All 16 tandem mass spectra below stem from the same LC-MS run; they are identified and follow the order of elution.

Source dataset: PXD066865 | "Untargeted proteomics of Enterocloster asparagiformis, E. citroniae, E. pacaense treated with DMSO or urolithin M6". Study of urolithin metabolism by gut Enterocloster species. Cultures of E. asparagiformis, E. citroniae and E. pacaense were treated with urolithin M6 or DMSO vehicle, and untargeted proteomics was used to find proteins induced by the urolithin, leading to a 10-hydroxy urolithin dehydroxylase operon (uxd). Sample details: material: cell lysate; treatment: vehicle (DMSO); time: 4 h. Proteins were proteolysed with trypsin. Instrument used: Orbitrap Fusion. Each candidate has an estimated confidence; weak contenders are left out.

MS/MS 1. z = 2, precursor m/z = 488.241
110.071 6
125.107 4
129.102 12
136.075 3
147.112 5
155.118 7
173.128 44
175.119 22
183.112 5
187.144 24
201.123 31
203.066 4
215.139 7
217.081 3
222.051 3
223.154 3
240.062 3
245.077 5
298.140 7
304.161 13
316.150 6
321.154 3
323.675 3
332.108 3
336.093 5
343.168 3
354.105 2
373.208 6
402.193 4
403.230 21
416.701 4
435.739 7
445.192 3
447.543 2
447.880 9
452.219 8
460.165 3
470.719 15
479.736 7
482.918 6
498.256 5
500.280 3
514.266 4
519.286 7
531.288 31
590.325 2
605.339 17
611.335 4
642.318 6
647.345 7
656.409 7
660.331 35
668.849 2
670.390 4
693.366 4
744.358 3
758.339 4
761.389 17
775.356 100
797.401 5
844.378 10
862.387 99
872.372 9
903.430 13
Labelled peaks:
y1 175.119
y2 304.161
y3 403.230
y4 531.288
y5 660.331
y6 775.356
y7 862.387
b2 201.123
b3 316.150
b4 445.192
y4-NH3 514.266
y5-H2O 642.318
y7-H2O 844.378
b2-H2O 183.112
b3-H2O 298.140
a2 173.128
SD internal 203.066
DE-CO internal 217.081
DE internal 245.077
SDE internal 332.108
SDEQ internal 460.165
Interpretation: LSDEQVER
Match probability: 0.99
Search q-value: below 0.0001
Protein match: ABC transporter substrate-binding protein (ABID13_002049, A0A3E2VSL4)
Residues: 366-373

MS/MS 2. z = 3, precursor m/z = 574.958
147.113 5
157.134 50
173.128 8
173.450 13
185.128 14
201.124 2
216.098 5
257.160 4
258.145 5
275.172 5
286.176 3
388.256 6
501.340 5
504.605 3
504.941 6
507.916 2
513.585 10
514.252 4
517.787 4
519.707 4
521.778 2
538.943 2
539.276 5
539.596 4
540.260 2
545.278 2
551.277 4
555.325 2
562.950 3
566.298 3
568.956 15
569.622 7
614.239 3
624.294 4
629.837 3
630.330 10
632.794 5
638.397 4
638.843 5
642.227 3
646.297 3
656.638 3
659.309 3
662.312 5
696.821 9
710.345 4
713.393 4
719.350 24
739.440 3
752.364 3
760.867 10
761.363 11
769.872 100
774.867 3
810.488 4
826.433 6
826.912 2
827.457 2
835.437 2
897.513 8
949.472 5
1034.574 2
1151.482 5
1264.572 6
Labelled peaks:
y1 147.113
y2 275.172
y3 388.256
y4 501.340
y5 638.397
y6 739.440
y7 810.488
y8 897.513
y9 1034.574
y9^2+ 517.787
y11^2+ 638.843
y12^2+ 719.350
y13^2+ 769.872
y13^3+ 513.585
y14^3+ 551.277
b2 185.128
b3 286.176
y2-H2O 257.160
y2-NH3 258.145
y10-NH3^2+ 566.298
y11-H2O^2+ 629.837
y11-NH3^2+ 630.330
y12-H2O^2+ 710.345
y13-H2O^2+ 760.867
y13-NH3^2+ 761.363
b12-H2O^2+ 659.309
a2 157.134
p-H2O^3+ 568.956
Interpretation: ALTC[+58.0055]QNHSATHLLQK
Match probability: 0.90
Protein match: Alanine--tRNA ligase (alaS, C0D0N9)
Residues: 568-582

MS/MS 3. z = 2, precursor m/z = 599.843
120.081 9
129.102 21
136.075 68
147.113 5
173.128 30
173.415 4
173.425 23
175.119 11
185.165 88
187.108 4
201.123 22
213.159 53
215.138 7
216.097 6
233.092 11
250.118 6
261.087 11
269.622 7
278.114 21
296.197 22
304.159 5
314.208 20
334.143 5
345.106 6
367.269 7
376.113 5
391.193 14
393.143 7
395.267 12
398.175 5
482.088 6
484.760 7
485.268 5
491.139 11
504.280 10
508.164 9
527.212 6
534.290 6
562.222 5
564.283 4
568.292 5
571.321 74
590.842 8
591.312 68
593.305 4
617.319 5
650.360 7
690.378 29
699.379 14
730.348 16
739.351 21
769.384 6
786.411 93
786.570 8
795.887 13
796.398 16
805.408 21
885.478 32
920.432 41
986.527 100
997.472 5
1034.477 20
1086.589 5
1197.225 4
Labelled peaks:
y1 175.119
y2 304.159
y5 571.321
y6 699.379
y7 786.411
y8 885.478
y9 986.527
b2 213.159
b3 314.208
y7-NH3 769.384
y9-H2O^2+ 484.760
y10-H2O^2+ 534.290
b3-H2O 296.197
b4-H2O 395.267
a2 185.165
p-H2O^2+ 590.842
VT-CO internal 173.128
VS internal 187.108
VT internal 201.123
SQ internal 216.097
Interpretation: IVTVSQPGLER
Match probability: 0.99
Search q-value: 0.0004
Protein match: Rqc2 homolog RqcH (rqcH, A0ABV2FV45)
Residues: 88-98

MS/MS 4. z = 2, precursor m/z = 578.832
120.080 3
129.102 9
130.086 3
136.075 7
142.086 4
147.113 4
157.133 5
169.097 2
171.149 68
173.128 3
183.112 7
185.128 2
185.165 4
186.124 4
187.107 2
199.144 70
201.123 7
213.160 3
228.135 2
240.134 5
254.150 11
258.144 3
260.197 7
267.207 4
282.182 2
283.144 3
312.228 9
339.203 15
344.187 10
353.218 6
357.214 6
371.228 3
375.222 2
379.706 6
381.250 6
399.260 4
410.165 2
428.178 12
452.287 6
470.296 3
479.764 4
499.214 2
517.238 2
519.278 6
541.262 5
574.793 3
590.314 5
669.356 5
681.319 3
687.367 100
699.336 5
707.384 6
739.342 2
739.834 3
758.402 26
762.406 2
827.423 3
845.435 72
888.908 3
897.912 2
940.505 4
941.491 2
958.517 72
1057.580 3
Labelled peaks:
y1 147.113
y2 260.197
y3 375.222
y5 519.278
y6 590.314
y7 687.367
y7^2+ 344.187
y8 758.402
y8^2+ 379.706
y9 845.435
y10 958.517
y10^2+ 479.764
y11 1057.580
b2 199.144
b3 312.228
b4 399.260
b5 470.296
y1-H2O 129.102
y1-NH3 130.086
y3-H2O 357.214
y7-H2O 669.356
y9-H2O 827.423
y10-H2O 940.505
y10-NH3 941.491
b4-H2O 381.250
b5-H2O 452.287
a2 171.149
AP internal 169.097
IS-CO internal 173.128
IS-H2O internal 183.112
VI-CO internal 185.165
IS internal 201.123
VI internal 213.160
APA internal 240.134
VISA internal 371.228
PAGSD internal 428.178
PAGSDL internal 541.262
Interpretation: VVISAPAGSDLK
Match probability: 0.99
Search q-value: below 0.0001
Protein match: Glyceraldehyde 3-phosphate dehydrogenase domain protein (CLOSTASPAR_02116, C0CYN9)
Residues: 42-53

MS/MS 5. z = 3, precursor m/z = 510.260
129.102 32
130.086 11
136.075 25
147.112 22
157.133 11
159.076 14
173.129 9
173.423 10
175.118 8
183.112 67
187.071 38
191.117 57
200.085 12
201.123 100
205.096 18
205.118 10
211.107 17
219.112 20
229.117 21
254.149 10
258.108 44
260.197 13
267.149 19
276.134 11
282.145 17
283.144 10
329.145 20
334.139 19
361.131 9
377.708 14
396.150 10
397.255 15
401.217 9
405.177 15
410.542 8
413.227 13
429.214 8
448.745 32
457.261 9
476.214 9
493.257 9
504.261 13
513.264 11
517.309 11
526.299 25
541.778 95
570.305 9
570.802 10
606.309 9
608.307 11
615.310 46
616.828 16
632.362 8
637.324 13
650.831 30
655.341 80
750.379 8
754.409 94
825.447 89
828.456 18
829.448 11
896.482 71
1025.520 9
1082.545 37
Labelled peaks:
y1 147.112
y2 260.197
y3 397.255
y4 526.299
y5 655.341
y6 754.409
y6^2+ 377.708
y7 825.447
y7^2+ 413.227
y8 896.482
y8^2+ 448.745
y9 1025.520
y9^2+ 513.264
y10 1082.545
y10^2+ 541.778
y11^2+ 615.310
y11^3+ 410.542
y12^2+ 650.831
b2 229.117
y1-H2O 129.102
y1-NH3 130.086
y5-H2O 637.324
y11-H2O^2+ 606.309
b2-H2O 211.107
b3-H2O 282.145
b4-H2O 429.214
a2 201.123
p-H2O^3+ 504.261
GE-CO internal 159.076
GE internal 187.071
AF-CO internal 191.117
FG internal 205.096
AF internal 219.112
GEA internal 258.108
AFG internal 276.134
GEAA internal 329.145
FGE internal 334.139
EEH internal 396.150
AFGE internal 405.177
Interpretation: EVAFGEAAVEEHLK
Match probability: 0.99
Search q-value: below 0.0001
Protein match: Uroporphyrinogen decarboxylase family protein (WMQ36_00065, A0ABV1CYX9)
Residues: 30-43

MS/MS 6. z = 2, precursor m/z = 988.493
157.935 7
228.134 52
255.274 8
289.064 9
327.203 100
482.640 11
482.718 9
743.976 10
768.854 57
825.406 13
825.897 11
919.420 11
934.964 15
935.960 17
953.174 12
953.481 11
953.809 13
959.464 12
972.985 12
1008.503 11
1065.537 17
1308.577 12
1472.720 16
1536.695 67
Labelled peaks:
y10 1008.503
y15 1536.695
y15^2+ 768.854
b2 228.134
b3 327.203
Interpretation: LNVLPMDQGSM[+15.9949]AATIEAAK
Match probability: 0.90
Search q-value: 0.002

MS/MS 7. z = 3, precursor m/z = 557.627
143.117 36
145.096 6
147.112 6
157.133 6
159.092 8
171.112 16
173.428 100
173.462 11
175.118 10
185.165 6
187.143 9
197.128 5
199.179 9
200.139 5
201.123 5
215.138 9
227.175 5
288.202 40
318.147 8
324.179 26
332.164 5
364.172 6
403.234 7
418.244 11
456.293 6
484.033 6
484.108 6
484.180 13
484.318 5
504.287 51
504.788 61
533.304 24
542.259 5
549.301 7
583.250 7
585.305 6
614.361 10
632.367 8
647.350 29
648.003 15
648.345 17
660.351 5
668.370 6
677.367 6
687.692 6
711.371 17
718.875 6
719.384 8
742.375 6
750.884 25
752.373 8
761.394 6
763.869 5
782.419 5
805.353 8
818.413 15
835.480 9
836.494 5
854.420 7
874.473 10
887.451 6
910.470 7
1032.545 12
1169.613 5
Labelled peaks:
y1 175.118
y2 288.202
y3 403.234
y5 647.350
y5^2+ 324.179
y6 761.394
y7 818.413
y9 1032.545
y10 1169.613
y10^2+ 585.305
y12^2+ 677.367
y13^2+ 750.884
b2 171.112
b3 318.147
y13-NH3^2+ 742.375
a2 143.117
M[+15.9949]IA internal 332.164
Interpretation: AVM[+15.9949]IAHTLGNPFDLR
Match probability: 0.99
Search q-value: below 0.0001

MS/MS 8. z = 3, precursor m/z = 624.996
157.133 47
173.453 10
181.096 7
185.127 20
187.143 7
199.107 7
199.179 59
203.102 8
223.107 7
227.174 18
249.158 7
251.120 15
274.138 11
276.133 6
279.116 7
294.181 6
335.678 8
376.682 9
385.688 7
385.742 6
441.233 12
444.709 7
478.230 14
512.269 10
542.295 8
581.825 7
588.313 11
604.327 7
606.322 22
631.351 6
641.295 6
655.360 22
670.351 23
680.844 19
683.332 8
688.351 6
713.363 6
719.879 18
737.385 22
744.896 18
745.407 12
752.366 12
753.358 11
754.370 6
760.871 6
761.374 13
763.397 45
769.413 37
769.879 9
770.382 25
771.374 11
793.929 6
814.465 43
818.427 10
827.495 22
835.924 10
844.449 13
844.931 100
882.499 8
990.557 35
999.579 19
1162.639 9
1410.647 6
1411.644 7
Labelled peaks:
y6 604.327
y8 814.465
y10 999.579
y11 1162.639
y11^2+ 581.825
y12^2+ 655.360
y13^2+ 719.879
y14^2+ 763.397
y15^2+ 844.931
b2 185.127
y15-H2O^2+ 835.924
a2 157.133
Interpretation: ALYSEFYGKPLSGLAEK
Match probability: 0.99
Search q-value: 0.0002
Protein match: [FeFe] hydrogenase, group A (WMQ36_16915, A0ABV1D8E1)
Residues: 426-442

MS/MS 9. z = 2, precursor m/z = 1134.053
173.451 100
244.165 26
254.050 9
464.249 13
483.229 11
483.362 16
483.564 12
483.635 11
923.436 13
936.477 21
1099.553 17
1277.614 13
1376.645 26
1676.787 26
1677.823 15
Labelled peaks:
y2 244.165
y4 464.249
y10 936.477
y13 1376.645
y16 1676.787
Interpretation: YGIGTVSNVNYYGGTGSIGYPK
Match probability: 0.90
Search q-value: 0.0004
Protein match: GroES-like protein (CLOSTASPAR_01026, C0CVM3)
Residues: 258-279

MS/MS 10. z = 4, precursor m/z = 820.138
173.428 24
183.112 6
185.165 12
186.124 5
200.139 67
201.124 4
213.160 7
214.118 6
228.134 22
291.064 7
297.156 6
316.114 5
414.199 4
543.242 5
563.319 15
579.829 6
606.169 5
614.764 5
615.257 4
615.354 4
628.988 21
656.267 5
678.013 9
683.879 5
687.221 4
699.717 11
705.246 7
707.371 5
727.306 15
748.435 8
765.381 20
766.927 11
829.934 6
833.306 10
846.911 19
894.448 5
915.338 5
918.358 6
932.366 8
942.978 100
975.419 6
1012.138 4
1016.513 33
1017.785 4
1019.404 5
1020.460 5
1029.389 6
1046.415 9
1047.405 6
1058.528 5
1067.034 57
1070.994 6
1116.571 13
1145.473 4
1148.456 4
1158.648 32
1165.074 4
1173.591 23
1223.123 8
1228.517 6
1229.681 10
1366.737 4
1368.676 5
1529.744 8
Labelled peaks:
y5 563.319
y7 748.435
y11 1158.648
y11^2+ 579.829
y12 1229.681
y12^2+ 615.354
y13 1366.737
y13^2+ 683.879
y15^2+ 829.934
y16^2+ 894.448
y17^2+ 942.978
y17^3+ 628.988
y18^2+ 1016.513
y18^3+ 678.013
y19^2+ 1067.034
y20^2+ 1116.571
y21^2+ 1173.591
y22^2+ 1223.123
b2 228.134
b4 414.199
b5 543.242
b7 833.306
b8 932.366
b9 1046.415
b10 1145.473
y19-NH3^2+ 1058.528
y21-NH3^2+ 1165.074
b6-NH3 687.221
b8-NH3 915.338
b9-NH3 1029.389
b11-H2O 1228.517
a2 200.139
VT-H2O internal 183.112
GK internal 186.124
VT internal 201.124
VN internal 214.118
EC[+58.0055] internal 291.064
GEE internal 316.114
PEEYH internal 656.267
PEEYHA internal 727.306
Interpretation: NIGEEC[+58.0055]EVNVTFPEEYHAPELAGKPATFK
Match probability: 0.90
Protein match: Trigger factor (tig, A0ABV1DEL1)
Residues: 208-236

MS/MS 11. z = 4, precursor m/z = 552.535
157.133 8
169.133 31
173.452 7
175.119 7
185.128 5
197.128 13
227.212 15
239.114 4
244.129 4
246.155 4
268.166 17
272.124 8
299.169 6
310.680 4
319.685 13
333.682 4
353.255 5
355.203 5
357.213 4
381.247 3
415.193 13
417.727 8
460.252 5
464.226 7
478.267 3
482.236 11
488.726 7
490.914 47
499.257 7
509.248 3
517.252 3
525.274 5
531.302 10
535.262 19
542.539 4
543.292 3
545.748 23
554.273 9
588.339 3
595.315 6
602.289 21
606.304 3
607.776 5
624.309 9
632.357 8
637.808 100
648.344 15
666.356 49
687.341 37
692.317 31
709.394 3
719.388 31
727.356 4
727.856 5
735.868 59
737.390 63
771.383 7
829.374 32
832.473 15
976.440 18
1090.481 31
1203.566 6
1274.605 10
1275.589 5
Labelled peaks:
y1 175.119
y2 246.155
y4 531.302
y5 692.317
y6 829.374
y6^2+ 415.193
y7 976.440
y7^2+ 488.726
y8 1090.481
y8^2+ 545.748
y9 1203.566
y9^2+ 602.289
y10 1274.605
y10^2+ 637.808
y11^2+ 687.341
y12^2+ 735.868
y12^3+ 490.914
y13^2+ 771.383
b3 244.129
b5 482.236
b7 666.356
b7^2+ 333.682
b8 737.390
b9^2+ 417.727
y12-NH3^2+ 727.356
b5-H2O 464.226
b6-H2O 535.262
b7-H2O 648.344
b8-H2O 719.388
a8 709.394
AI-CO internal 157.133
PV-CO internal 169.133
AI internal 185.128
PV internal 197.128
TH internal 239.114
APV internal 268.166
AIN internal 299.169
TAIA internal 357.213
IAPV internal 381.247
y12-NH3^2+ isotope 727.856
Interpretation: AATHTAIAPVAINFHC[+58.0055]WVAR
Match probability: 0.90
Protein match: Hydrolyase, tartrate alpha subunit/fumarate domain protein, Fe-S type (CLOSTASPAR_01200, C0CW46)
Residues: 259-278

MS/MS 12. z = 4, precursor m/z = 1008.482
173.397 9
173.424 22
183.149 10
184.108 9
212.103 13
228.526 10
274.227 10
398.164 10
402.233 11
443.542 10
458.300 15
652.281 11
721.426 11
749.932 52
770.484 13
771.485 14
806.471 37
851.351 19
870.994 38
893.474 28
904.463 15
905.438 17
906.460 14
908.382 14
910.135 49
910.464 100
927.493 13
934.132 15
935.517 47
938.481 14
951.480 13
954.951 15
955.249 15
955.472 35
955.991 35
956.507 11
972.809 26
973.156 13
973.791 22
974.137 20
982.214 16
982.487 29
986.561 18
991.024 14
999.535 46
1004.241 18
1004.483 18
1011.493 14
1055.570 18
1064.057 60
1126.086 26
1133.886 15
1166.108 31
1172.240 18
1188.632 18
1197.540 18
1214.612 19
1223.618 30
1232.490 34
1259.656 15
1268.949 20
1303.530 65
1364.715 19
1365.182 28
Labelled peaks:
y4 458.300
y7 770.484
y9 986.561
y14^2+ 721.426
y15^2+ 749.932
y16^2+ 806.471
y17^2+ 870.994
y18^2+ 935.517
y19^2+ 999.535
y20^2+ 1064.057
y22^2+ 1166.108
y23^2+ 1223.618
y26^2+ 1364.715
y26^3+ 910.135
b11 1232.490
b12 1303.530
b12^2+ 652.281
y19-NH3^2+ 991.024
y20-NH3^2+ 1055.570
y23-H2O^2+ 1214.612
b3-H2O 212.103
p-NH3^4+ 1004.241
PNAD internal 398.164
y26^3+ isotope 910.464
Interpretation: AGTC[+58.0055]QDGLHYQAPNADGFEQEELGGTLALTDGRVPLTK
Match probability: 0.90
Protein match: Aldose 1-epimerase (CLOSTASPAR_01801, C0CXS6)
Residues: 173-210

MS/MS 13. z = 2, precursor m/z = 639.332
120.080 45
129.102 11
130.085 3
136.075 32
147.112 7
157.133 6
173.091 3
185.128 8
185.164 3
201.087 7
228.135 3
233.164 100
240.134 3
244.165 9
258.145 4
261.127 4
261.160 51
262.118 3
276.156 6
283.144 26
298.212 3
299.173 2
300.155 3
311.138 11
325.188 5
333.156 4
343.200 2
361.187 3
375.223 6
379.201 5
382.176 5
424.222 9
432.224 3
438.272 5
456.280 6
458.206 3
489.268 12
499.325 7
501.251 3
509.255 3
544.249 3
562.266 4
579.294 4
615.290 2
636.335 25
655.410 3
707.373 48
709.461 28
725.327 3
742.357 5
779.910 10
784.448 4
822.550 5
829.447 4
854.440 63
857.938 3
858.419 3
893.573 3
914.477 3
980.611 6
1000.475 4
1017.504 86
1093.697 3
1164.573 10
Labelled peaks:
y1 147.112
y2 276.156
y3 375.223
y4 489.268
y5 636.335
y6 707.373
y7 854.440
y8 1017.504
y8^2+ 509.255
y9 1164.573
b2 261.160
b3 424.222
y1-H2O 129.102
y1-NH3 130.085
y2-H2O 258.145
y8-NH3 1000.475
a2 233.164
FN internal 262.118
FY-CO internal 283.144
FY internal 311.138
AFN internal 333.156
FNV internal 361.187
YFA internal 382.176
AFNV internal 432.224
FYF internal 458.206
imm(F) 120.080
imm(Y) 136.075
Interpretation: LFYFAFNVEK
Match probability: 0.99
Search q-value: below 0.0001
Protein match: ABC transporter, substrate-binding protein, family 5 (CLOSTASPAR_00501, C0CU52)
Residues: 256-265
Probable second peptide in the scan: ALLSAIPLPVVGK (2+, m/z 639.41): b2 185.128, b3 298.212, b5 456.280, y5 499.325, y7 709.461, y10 980.611, y11 1093.697

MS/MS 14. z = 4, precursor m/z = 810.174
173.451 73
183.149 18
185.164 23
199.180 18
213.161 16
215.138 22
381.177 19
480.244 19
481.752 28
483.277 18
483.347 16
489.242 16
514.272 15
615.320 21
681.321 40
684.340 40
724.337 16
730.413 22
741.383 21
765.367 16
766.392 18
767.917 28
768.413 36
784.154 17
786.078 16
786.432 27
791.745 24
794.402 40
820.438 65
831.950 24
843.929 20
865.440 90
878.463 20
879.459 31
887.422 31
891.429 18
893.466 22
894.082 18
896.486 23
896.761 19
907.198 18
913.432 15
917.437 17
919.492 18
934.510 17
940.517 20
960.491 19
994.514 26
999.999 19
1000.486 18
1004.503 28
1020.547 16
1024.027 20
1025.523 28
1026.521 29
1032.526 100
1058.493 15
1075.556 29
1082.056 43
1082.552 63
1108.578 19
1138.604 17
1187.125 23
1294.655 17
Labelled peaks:
y4 489.242
y6 730.413
y8 994.514
y13^2+ 767.917
y14^2+ 831.950
y16^2+ 960.491
y18^2+ 1032.526
y19^2+ 1082.056
y20^2+ 1138.604
y21^2+ 1187.125
y21^3+ 791.745
b6 681.321
b7 794.402
b8 865.440
b9^2+ 481.752
y18-NH3^2+ 1024.027
b16-NH3^2+ 843.929
b19-H2O^2+ 1000.486
y13^2+ isotope 768.413
y19^2+ isotope 1082.552
Interpretation: AHIETEIAPIVGSEQQAQDLITYIKENAR
Match probability: 0.90
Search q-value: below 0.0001
Protein match: Stage IV sporulation protein A (spoIVA, A0A3E2VFM3)
Residues: 404-432

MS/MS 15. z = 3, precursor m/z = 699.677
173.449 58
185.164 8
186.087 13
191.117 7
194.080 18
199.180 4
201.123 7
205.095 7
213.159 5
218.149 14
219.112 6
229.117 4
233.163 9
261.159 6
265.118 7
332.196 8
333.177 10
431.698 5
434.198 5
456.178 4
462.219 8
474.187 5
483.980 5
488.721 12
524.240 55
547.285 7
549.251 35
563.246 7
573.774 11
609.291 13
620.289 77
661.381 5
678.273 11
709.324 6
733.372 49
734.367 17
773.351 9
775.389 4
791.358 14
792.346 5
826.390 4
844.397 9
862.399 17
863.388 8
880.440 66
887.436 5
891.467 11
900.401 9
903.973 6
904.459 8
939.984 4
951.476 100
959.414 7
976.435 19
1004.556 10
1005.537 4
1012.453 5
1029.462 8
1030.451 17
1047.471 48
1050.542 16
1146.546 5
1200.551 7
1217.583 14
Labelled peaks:
y2 218.149
y3 333.177
y4 462.219
y5 549.251
y6 620.289
y7 733.372
y8 880.440
y9 951.476
y10 1050.542
b2 205.095
b5 563.246
b6 678.273
b7 791.358
b8 862.399
b9 976.435
b10 1047.471
b11 1146.546
b12 1217.583
y2-NH3 201.123
b7-H2O 773.351
b9-NH3 959.414
b10-H2O 1029.462
b10-NH3 1030.451
b12-NH3 1200.551
AN internal 186.087
AF-CO internal 191.117
AF internal 219.112
DI internal 229.117
FL-CO internal 233.163
FL internal 261.159
AFL internal 332.196
Interpretation: FGETQDIANAVAFLASEDAK
Match probability: 0.95
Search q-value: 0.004
Protein match: 3-oxoacyl-[acyl-carrier-protein] reductase (fabG, A0ABV1CZS1)
Residues: 212-231

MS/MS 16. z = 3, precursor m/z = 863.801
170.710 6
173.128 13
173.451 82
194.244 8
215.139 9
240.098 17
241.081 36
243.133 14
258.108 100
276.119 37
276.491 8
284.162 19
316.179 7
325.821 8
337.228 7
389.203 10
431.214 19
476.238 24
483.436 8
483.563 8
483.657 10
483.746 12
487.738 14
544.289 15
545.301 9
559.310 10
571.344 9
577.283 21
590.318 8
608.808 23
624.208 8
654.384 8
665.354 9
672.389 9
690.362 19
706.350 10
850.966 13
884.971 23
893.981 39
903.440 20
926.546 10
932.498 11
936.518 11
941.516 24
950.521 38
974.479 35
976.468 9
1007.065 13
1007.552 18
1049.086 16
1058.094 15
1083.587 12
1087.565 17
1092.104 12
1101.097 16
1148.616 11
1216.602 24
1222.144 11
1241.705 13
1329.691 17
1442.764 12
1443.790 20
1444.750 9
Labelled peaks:
y2 276.119
y3 389.203
y4 476.238
y5 577.283
y6 690.362
b5 559.310
b9 903.440
b10 974.479
b10^2+ 487.738
b11 1087.565
b11^2+ 544.289
b12 1216.602
b12^2+ 608.808
b13 1329.691
b13^2+ 665.354
b14 1442.764
b17^2+ 893.981
b18^2+ 950.521
b19^2+ 1007.065
b21^2+ 1101.097
b23^2+ 1222.144
y2-H2O 258.108
y19-NH3^2+ 1007.552
b3-H2O 284.162
b17-H2O^2+ 884.971
b18-H2O^2+ 941.516
b20-NH3^2+ 1049.086
b21-H2O^2+ 1092.104
b22-H2O^2+ 1148.616
TL internal 215.139
LE internal 243.133
TSLE internal 431.214
Interpretation: STLKEDSAAALELLKESILTSLEQ
Match probability: 0.99
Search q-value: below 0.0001
Protein match: Metallo-beta-lactamase domain protein (CLOSTASPAR_05243, C0D7J6)
Residues: 410-433